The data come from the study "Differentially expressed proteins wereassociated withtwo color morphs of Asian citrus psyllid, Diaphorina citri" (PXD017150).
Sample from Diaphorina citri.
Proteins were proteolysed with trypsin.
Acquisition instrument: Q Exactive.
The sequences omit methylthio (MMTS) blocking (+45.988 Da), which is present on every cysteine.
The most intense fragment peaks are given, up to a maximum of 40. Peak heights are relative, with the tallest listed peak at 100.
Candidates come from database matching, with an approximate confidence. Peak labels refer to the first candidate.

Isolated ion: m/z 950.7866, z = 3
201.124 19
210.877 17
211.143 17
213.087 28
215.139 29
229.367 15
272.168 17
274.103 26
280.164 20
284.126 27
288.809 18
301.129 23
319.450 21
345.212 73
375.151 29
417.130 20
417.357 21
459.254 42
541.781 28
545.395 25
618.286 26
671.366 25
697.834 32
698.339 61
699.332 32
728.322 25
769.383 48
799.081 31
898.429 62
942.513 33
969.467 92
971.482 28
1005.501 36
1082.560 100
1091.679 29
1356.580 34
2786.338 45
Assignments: 345.212 y3; 459.254 y4; 769.383 y6; 898.429 y7; 969.467 y8; 1082.560 y9; 541.781 y9++; 274.103 b3; 375.151 b4; 284.126 internal-APD
ID: SGETPPPGFMAPDAWNILAEFYNPTK (90%)
PTMs: none
Formula: C132H188N30O39S
Monoisotopic mass: 2849.3371 Da
Cleavages seen: 8 of 25
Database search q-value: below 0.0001